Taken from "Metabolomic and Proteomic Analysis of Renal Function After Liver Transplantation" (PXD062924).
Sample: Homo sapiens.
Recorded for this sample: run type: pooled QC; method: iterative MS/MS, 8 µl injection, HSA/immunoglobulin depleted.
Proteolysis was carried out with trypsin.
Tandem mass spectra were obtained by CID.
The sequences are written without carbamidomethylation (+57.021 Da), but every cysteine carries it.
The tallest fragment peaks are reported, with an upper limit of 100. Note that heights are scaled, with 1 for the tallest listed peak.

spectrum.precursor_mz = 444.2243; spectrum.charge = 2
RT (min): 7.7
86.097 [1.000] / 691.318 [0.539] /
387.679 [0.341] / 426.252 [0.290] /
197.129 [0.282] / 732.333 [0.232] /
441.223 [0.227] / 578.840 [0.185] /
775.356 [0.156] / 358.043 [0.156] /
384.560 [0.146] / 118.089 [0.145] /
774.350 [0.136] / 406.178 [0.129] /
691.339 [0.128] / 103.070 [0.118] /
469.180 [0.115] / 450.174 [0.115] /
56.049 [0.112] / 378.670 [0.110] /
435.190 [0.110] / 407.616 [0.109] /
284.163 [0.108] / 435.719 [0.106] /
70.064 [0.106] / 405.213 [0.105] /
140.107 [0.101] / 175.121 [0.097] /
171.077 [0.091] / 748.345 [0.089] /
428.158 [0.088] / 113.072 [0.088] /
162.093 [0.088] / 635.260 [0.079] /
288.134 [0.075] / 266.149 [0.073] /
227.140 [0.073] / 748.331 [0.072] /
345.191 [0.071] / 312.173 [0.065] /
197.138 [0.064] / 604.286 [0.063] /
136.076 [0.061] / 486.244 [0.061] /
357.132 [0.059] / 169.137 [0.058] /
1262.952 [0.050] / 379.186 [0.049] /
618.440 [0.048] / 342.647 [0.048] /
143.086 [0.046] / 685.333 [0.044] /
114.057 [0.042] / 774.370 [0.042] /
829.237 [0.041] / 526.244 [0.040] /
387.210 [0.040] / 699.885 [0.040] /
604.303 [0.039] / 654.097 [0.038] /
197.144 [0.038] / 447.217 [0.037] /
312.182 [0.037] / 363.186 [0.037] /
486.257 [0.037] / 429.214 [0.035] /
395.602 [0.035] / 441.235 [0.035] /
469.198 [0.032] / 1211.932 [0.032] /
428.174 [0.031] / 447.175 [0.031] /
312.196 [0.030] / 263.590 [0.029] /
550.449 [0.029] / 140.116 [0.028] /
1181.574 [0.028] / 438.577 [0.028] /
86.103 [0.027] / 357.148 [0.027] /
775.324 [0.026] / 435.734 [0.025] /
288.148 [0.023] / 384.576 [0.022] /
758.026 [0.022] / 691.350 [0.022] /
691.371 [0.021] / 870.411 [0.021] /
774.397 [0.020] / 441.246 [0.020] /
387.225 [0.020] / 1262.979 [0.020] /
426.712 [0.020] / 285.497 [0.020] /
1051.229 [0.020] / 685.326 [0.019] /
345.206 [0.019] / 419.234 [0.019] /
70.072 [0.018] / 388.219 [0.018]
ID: [+26.0157]-LGSYEHR [very low]
Fragment assignments: 175.121 (y1 +R), 312.182 (y2 +H), 441.223 (y3 +E), 604.286 (y4 +Y), 691.318 (y5 +S), 748.331 (y6 +G), 140.107 (b1 +[+26.0157]-L), 197.129 (b2 +G), 284.163 (b3 +S), 447.217 (b4 +Y), 266.149 (b3-H2O), 429.214 (b4-H2O), 169.137 (a2), 86.097 (imm L/I), 136.076 (imm Y)